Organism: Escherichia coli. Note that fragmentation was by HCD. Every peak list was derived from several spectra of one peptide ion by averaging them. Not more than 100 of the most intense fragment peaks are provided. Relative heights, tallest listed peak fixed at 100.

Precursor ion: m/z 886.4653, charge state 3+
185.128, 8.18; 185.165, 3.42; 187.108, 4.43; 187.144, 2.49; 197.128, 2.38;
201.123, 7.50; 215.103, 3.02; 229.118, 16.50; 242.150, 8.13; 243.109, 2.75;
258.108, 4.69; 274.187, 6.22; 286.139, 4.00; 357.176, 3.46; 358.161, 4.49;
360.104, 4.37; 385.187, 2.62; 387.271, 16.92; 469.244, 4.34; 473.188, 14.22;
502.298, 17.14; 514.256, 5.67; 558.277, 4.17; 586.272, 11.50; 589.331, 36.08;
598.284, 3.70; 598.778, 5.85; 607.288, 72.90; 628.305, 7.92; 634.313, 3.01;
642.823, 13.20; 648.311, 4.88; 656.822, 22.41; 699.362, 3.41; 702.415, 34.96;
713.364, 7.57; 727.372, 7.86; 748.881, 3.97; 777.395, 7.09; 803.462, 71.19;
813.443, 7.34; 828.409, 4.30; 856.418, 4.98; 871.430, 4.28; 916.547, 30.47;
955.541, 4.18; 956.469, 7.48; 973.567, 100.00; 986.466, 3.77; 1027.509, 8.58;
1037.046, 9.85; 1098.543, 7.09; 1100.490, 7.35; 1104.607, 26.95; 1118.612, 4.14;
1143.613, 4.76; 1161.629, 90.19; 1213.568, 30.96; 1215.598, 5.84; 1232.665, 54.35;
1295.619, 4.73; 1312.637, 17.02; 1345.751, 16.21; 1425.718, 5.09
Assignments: y2 at 274.19, y3 at 387.27, y4 at 502.30, y5 at 589.33, y6 at 702.42, y7 at 803.46, y8 at 916.55, y9 at 973.57, y10 at 1104.61, y11 at 1161.63, y12 at 1232.67, y13 at 1345.75, b2 at 229.12, b3 at 358.16, b4 at 473.19, b5 at 586.27, b7 at 828.41, b8 at 956.47, b9 at 1027.51, b9 2+ at 514.26, b10 at 1098.54, b11 at 1213.57, b11 2+ at 607.29, b12 at 1312.64, b12 2+ at 656.82, b13 at 1425.72, b13 2+ at 713.36, b14 2+ at 748.88, b15 2+ at 777.40, b17 2+ at 871.43, y11-H2O at 1143.61, b11-H2O 2+ at 598.28, b11-NH3 2+ at 598.78, b12-NH3 at 1295.62, b12-NH3 2+ at 648.31, a2 at 201.12, a5 at 558.28, int(LA) at 185.13, int(DV-CO) at 187.11, int(DV) at 215.10, int(LAG) at 242.15, int(NQ) at 243.11, int(AAD) at 258.11, int(ADV) at 286.14, int(AADV) at 357.18, int(DED) at 360.10, int(NQAA) at 385.19
Peptide call: IDEDLKNQAADVLAGMGLTISDLVR, 99%
Chemical formula: C113H193N31O40S; Monoisotopic mass: 2656.3742 Da; Intensity explained: 90%; Bonds covered: 21 of 24; Protein match: Antitoxin DinJ (dinJ, Q47150); Protein's organism: Escherichia coli; Residues the ladder does not order: I1-D2, K6-N7, V24-R25